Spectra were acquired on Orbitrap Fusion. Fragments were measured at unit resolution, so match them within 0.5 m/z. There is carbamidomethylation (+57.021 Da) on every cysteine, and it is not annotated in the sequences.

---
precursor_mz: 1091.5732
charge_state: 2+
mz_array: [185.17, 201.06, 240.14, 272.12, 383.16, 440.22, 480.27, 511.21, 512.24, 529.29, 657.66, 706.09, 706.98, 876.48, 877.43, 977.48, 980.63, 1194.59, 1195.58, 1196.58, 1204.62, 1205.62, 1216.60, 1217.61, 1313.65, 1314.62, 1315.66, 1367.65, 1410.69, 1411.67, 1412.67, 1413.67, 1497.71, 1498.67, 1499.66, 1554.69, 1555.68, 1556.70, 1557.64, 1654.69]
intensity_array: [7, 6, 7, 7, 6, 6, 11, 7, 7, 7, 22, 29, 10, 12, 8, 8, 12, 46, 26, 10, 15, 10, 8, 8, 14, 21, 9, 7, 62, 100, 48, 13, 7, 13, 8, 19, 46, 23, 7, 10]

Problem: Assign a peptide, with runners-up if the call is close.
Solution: GSLAEAVGSPPPAATPTPTPPTR[+10.0083]
Estimated confidence: confident, 99%

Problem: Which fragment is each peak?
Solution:
| m/z | ion |
|---|---|
| 1410.69 | y14 |
| 706.09 | y14++ |
| 657.66 | y13++ |
| 1554.69 | y16 |
| 1313.65 | y13 |
| 876.48 | y8 |
| 480.27 | y4 |
| 1205.62 | b14 |
| 877.43 | y8 isotope |
| 977.48 | y9 |
| 1216.60 | y12 |
| 512.24 | b6-NH3 |
| 1497.71 | y15 |
| 240.14 | b3-H2O |
| 511.21 | b6-H2O |
| 529.29 | b6 |
| 185.17 | y1 |
| 440.22 | b5-H2O |
| 383.16 | y3 |

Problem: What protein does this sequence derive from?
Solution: Epsin-1 (EPN1, Q9Y6I3), residues 446 to 468.